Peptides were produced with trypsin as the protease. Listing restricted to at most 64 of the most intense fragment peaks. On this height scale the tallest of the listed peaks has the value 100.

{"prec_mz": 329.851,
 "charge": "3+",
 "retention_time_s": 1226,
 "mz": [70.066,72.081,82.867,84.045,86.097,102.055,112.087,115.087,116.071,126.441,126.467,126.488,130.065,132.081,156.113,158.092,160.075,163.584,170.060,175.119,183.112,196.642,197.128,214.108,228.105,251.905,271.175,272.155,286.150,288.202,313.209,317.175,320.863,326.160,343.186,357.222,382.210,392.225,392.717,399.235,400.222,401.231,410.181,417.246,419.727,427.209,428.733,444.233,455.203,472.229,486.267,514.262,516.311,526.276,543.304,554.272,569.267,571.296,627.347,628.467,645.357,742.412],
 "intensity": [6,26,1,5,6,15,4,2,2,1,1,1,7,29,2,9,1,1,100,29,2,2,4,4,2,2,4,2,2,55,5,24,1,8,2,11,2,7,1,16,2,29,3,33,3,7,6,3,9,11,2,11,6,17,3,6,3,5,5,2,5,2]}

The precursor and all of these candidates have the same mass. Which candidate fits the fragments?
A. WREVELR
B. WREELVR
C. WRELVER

A, peptide WREVELR. Count of matched b and y ions: 10 for A, 6 for B and 6 for C.

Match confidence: almost certain, 99%
Annotation: y1 175.119, y2 288.202, y3 417.246, y4 516.311, y5 645.357, y6^2 401.231, b2 343.186, b3 472.229, b4 571.296, b4^2 286.150, y1-NH3 158.092, y2-NH3 271.175, y3-H2O 399.235, y3-NH3 400.222, y5-H2O 627.347, y6-H2O^2 392.225, y6-NH3^2 392.717, b2-NH3 326.160, b2-NH3^2 163.584, b3-NH3 455.203, b3-NH3^2 228.105, b4-NH3 554.272, a3 444.233, a4 543.304, REVE internal 514.262, immonium V 72.081, immonium E-H2O 84.045, immonium L/I 86.097, immonium E 102.055, immonium R-NH3 112.087